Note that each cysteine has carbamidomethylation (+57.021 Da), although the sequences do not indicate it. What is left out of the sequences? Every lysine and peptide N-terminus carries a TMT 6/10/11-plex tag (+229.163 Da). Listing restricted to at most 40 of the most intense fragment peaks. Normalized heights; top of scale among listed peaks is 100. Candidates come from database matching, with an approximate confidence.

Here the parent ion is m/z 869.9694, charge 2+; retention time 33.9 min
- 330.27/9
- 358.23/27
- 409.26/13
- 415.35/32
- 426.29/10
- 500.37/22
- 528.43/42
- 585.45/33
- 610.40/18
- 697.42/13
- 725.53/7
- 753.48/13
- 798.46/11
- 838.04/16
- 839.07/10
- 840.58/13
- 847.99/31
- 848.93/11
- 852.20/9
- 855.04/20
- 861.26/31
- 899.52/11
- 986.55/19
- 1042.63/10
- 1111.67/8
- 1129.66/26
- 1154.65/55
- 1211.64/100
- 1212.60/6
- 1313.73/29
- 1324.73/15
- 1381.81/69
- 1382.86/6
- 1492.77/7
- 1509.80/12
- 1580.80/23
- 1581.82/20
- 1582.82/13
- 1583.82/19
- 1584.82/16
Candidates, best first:
#1 QGLGPASTTSPSPGPR [99%]
Mods: only the fixed ones
Error: +1.7 ppm
Cleavages seen: 10 of 15
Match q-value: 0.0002
Protein: Rho GTPase-activating protein 4 (ARHGAP4, P98171)
Protein's organism: Homo sapiens
Residues whose order the peaks leave open: P5-A6, P11-S12, P13-R16
Annotation: 330.27 a1, 358.23 b1, 409.26 y4-NH3, 415.35 b2, 426.29 y4, 500.37 a3, 528.43 b3, 585.45 b4, 610.40 y6, 697.42 y7, 725.53 a6, 753.48 b6, 798.46 y8, 840.58 b7, 861.26 parent-H2O²⁺, 899.52 y9, 986.55 y10, 1042.63 b9, 1111.67 b10-H2O, 1129.66 b10, 1154.65 y12, 1211.64 y13, 1212.60 y13+i, 1313.73 b12, 1324.73 y14, 1381.81 y15

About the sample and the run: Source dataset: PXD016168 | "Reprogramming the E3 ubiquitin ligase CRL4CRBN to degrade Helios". Species: Homo sapiens. Experimental condition: run type: fraction series; strain: Jurkat; material: cells; health: T-cell acute lymphoblastic leukemia cell line; time: 4 hours; tmt channels: vehicle (DMSO) x3, ALV1 1 µM, ALV2 1 µM; fraction: 24. Protein digestion was performed with trypsin. Instrument: Orbitrap Fusion Lumos; fragmentation: CID. Low-resolution MS/MS; allow 0.5 m/z on fragment masses.